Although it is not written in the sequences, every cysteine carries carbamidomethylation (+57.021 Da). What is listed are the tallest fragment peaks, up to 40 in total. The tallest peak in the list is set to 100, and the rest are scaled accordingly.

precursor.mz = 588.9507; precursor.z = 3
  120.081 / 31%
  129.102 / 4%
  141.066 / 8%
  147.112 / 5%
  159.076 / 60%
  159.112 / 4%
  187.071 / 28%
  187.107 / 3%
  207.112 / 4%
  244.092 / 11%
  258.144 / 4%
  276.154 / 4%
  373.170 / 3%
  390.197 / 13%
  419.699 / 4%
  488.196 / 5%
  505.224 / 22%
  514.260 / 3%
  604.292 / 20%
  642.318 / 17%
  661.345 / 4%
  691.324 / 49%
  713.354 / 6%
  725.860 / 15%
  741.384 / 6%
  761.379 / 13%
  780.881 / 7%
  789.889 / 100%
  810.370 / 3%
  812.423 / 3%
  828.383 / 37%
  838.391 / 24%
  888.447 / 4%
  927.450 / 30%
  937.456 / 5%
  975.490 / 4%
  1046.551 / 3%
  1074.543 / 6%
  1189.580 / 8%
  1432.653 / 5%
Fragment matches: 789.889 y14(2+), 159.076 a2, 691.324 y6, 828.383 b8, 120.081 imm. F, 927.450 b9, 187.071 b2, 838.391 y7, 505.224 y4, 604.292 y5, 725.860 y12(2+), 761.379 y13(2+), 390.197 y3, 244.092 b3, 780.881 y14-H2O(2+), 713.354 b7, 937.456 y8, 147.112 y1, 488.196 y4-NH3, 129.102 y1-H2O, 661.345 y11(2+), 276.154 y2, 159.112 SV-CO internal, 258.144 y2-H2O, 419.699 y7(2+), 810.370 b8-H2O, 373.170 y3-NH3, 514.260 ERLD internal, 187.107 SV internal
Top hit: DAGAERLDVFSVDNEK (very high, 99%)
Modified residues: none | Formula: C74H117N21O29 | Precursor mass error: -1.3 ppm | Matched intensity: 88% | From protein: MORC family CW-type zinc finger protein 1 (MORC1, Q86VD1) | Residues: 41-56 | Taxon: Homo sapiens | Neutral mass: 1763.830 Da | Stretches of unproven order: D1-A2, R6-L7

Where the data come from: The sample originates from Homo sapiens. Proteins were subjected to digestion with trypsin. Dissociation method: HCD.